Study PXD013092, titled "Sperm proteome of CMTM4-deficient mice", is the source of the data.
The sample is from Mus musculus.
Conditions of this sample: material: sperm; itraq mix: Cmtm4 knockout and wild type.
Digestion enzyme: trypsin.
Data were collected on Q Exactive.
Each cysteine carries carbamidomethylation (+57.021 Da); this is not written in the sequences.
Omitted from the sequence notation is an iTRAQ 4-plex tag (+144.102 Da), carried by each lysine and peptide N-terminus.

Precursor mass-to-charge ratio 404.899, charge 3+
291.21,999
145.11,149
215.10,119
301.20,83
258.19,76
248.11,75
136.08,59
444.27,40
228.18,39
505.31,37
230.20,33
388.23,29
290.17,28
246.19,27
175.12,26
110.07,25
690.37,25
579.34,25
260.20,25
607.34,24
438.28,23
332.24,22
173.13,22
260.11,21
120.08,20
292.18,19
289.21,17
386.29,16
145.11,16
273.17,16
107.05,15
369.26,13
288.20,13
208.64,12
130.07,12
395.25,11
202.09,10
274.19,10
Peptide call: LWYTVDK - fairly high, 95%
Elemental formula: C53[13C]6H89N11[15N]2O14
Theoretical neutral mass: 1211.6794 Da
Intensity explained: 73%
Bonds covered: 5 of 6
Species: Mus musculus
Measured neutral mass: 1211.675 Da
Order taken from the database: V5-D6
What each peak is:
291.21,999 [y1+]
145.11,149 [cleaved tag]
215.10,119 [int. VD]
301.20,83 [?]
258.19,76 [b1+]
248.11,75 [?]
136.08,59 [imm(Y)]
444.27,40 [b2+]
228.18,39 [?]
505.31,37 [y3+]
230.20,33 [a1+]
388.23,29 [y2-H2O+]
290.17,28 [?]
246.19,27 [?]
175.12,26 [?]
110.07,25 [?]
690.37,25 [b4-H2O+]
579.34,25 [a3+]
260.20,25 [?]
607.34,24 [b3+]
438.28,23 [?]
332.24,22 [?]
173.13,22 [?]
260.11,21 [?]
120.08,20 [?]
292.18,19 [?]
289.21,17 [?]
386.29,16 [?]
145.11,16 [?]
273.17,16 [?]
107.05,15 [?]
369.26,13 [?]
288.20,13 [?]
208.64,12 [?]
130.07,12 [?]
395.25,11 [?]
202.09,10 [?]
274.19,10 [y1-NH3+]